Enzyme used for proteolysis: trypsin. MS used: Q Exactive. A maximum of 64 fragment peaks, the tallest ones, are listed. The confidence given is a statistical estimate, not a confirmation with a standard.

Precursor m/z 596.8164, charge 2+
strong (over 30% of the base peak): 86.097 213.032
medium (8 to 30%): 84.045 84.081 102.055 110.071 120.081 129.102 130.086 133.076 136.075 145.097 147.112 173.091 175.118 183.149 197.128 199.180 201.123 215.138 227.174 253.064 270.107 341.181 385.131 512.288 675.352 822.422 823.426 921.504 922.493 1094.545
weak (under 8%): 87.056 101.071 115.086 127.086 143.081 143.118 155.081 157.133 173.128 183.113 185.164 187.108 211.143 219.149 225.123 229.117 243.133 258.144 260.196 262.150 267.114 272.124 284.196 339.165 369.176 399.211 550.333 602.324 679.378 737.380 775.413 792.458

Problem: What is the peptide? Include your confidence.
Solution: AAEELELYVR
Chance of being right: 99%

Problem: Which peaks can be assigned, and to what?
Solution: 84.05: Imm-E-H2O, 86.10: Imm-L/I, 102.06: Imm-E, 115.09: a2, 136.08: Imm-Y, 143.08: b2, 175.12: y1, 272.12: b3, 550.33: y4, 679.38: y5, 792.46: y6, 921.50: y7